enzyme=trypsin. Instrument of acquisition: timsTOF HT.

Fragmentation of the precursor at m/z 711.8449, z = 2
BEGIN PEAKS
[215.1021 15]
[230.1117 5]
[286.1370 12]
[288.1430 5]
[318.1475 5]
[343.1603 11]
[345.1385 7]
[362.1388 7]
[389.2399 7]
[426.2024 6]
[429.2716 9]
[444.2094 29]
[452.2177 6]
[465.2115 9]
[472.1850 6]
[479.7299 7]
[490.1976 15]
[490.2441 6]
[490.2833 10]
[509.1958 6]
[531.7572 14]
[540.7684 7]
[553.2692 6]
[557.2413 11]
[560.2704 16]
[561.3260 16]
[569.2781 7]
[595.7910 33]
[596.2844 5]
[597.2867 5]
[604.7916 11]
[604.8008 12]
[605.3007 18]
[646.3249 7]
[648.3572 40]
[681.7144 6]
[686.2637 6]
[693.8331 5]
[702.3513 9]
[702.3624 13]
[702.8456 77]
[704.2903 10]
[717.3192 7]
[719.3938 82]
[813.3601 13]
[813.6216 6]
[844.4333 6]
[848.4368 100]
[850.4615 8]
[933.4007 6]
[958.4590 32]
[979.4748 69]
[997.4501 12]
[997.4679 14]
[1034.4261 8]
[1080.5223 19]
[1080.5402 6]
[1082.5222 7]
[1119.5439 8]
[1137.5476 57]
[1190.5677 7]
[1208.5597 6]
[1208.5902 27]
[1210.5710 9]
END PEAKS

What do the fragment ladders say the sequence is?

Given a precursor m/z of 711.8449 and a charge of 2+, the neutral mass equals 1421.675 Da.

y ions in order from the C-terminus, measured from water plus a proton (19.018):
y 389.2399: +370.2221 = a gap (residues unknown)
y 490.2833: +101.0434 = T
y 561.3260: +71.0427 = A
y 648.3572: +87.0312 = S
y 719.3938: +71.0366 = A
y 848.4368: +129.0430 = E
y 979.4748: +131.0380 = M
y 1080.5223: +101.0475 = T
y 1137.5476: +57.0253 = G
y 1208.5902: +71.0426 = A
Difference between MH+ and the last y ion: 214.09 = a gap (could be D + V, in either order)

The b ions, taken from the N-terminus, build up from a proton (1.007):
b2 215.1021: +214.0948 = a gap (could be D + V, in either order)
b3 286.1370: +71.0349 = A
b4 343.1603: +57.0233 = G
b5 444.2094: +101.0491 = T
b7 704.2903: +260.0809 = a gap (could be E + M, in either order)
b 933.4007: +229.1104 = a gap (could be Q + T, in either order)

Result: [214.0948]AGTMEASAT[370.2221], incomplete where a mass is shown.

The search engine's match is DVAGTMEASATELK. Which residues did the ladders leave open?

DV weighs 214.095, for the gap of 214.0948.
ELK weighs 370.222, for the gap of 370.2221.
Total: 1421.671 Da calculated, 1421.675 Da from the precursor.

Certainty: confident
Annotation:
215.1021 → b2
230.1117 → int AGT
286.1370 → b3
343.1603 → b4
362.1388 → int TME
389.2399 → y3
426.2024 → b5-H2O
444.2094 → b5
490.2441 → y9++
490.2833 → y4
531.7572 → y10-H2O++
540.7684 → y10++
557.2413 → b6-H2O
560.2704 → y11-H2O++
561.3260 → y5
569.2781 → y11++
595.7910 → y12-H2O++
596.2844 → y12-NH3++
604.7916 → y12++
648.3572 → y6
702.3624 → y7-NH3
702.8456 → precursor-H2O++
704.2903 → b7
719.3938 → y7
848.4368 → y8
933.4007 → b10
979.4748 → y9
1080.5223 → y10
1119.5439 → y11-H2O
1137.5476 → y11
1190.5677 → y12-H2O
1208.5902 → y12